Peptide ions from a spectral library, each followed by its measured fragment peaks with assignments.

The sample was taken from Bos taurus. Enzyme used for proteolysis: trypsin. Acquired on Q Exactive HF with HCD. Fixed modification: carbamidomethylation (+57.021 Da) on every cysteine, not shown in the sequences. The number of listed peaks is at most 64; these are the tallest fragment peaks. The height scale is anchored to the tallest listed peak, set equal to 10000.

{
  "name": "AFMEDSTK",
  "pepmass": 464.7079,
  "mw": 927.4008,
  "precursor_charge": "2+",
  "ions": [[142.122,829],[143.119,1119],[145.062,667],[147.113,2324,"y1"],[155.118,977],[158.093,625],[167.119,698],[171.077,1045],[173.128,1530],[175.119,3179],[186.123,1564],[191.084,574],[191.118,10000,"a2"],[193.098,668],[197.128,1990],[199.180,1064],[201.124,3049],[203.119,983],[215.139,2908],[216.693,1527],[216.719,4500],[219.112,2045,"b2"],[226.117,927],[228.135,774],[229.118,1294],[230.149,1602,"y2-H2O"],[231.124,1278],[237.139,1086],[248.160,1432,"y2"],[249.096,879],[251.122,837],[251.150,911],[262.149,966],[267.109,1444],[267.172,583],[304.117,2581],[310.969,657],[335.192,1431,"y3"],[355.197,757],[372.224,770],[375.235,1617],[376.118,795,"int. MED"],[400.219,1560],[402.197,988],[445.251,865],[450.221,2520,"y4"],[483.258,875],[501.263,1807],[530.306,1439],[538.303,1407],[579.262,4077,"y5"],[595.321,4409],[633.761,812],[710.301,9004,"y6"],[828.876,840]]
}
Confidence: 0.99

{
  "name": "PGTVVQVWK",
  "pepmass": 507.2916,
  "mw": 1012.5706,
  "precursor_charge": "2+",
  "ions": [[147.113,5962,"y1"],[155.081,4778,"b2"],[159.092,3931,"imm(W)"],[183.112,1312,"int. TV-H2O"],[185.129,1582],[199.181,1659],[201.123,1116,"int. TV"],[216.913,2542],[216.938,10000],[227.390,1361],[228.134,2107,"a3"],[232.753,1076],[238.116,1422,"b3-H2O"],[250.119,2026],[250.423,1343],[256.130,2991,"b3"],[294.182,1344],[304.111,4644],[304.145,1277],[327.202,1864,"int. VVQ"],[333.193,5615,"y2"],[337.186,1974,"b4-H2O"],[432.264,2186,"y3"],[560.317,1425,"y4"],[572.127,1350],[659.392,2866,"y5"],[758.459,1595,"y6"],[859.507,1632,"y7"],[916.525,3079,"y8"]]
}
Confidence: 0.99